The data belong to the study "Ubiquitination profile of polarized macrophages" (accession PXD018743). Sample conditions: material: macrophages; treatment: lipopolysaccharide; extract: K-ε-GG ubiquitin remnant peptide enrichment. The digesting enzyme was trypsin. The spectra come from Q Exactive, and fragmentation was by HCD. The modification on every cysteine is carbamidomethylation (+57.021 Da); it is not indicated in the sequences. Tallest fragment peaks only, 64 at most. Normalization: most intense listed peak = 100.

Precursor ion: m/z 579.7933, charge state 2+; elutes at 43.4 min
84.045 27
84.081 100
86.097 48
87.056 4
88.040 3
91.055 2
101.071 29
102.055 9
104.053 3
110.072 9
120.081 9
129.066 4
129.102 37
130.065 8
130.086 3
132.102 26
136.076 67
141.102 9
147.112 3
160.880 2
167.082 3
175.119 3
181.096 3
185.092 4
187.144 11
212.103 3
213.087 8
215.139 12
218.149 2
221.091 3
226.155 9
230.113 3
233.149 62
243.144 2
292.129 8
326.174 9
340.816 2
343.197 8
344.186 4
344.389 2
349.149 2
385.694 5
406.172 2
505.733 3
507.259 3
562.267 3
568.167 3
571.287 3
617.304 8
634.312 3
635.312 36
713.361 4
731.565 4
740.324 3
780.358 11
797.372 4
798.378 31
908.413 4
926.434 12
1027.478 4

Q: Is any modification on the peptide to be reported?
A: Affirmative: a diglycine remnant of ubiquitin on K1.

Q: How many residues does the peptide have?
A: Its length is 9 residues.

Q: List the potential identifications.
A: K[GG]TYAGYQTL
How sure: confident
Runners-up: nothing close

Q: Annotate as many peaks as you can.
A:
| m/z | ion |
|---|---|
| 84.045 | imm(Q-NH3) |
| 86.097 | imm(L/I) |
| 101.071 | imm(Q) |
| 129.066 | AG internal |
| 132.102 | y1 |
| 136.076 | imm(Y) |
| 212.103 | QT-H2O internal |
| 215.139 | y2-H2O |
| 221.091 | GY internal |
| 230.113 | QT internal |
| 233.149 | y2 |
| 292.129 | YQ internal |
| 343.197 | y3-H2O |
| 349.149 | GYQ internal |
| 505.733 | b8-NH3++ |
| 507.259 | b3 |
| 571.287 | prec-NH3++ |
| 617.304 | b5-H2O |
| 634.312 | y6-H2O |
| 635.312 | b5 |
| 780.358 | b6-H2O |
| 797.372 | y7-H2O |
| 798.378 | b6 |
| 908.413 | b7-H2O |
| 926.434 | b7 |
| 1027.478 | b8 |

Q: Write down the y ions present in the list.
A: y1 and y2.

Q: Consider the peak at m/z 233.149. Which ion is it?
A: m/z 233.149: y2, the last 2 residues (TL), charge 1+.

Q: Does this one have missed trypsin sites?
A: No missed cleavages.

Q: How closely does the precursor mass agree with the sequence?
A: Computed m/z 579.7931, giving +0.3 ppm error.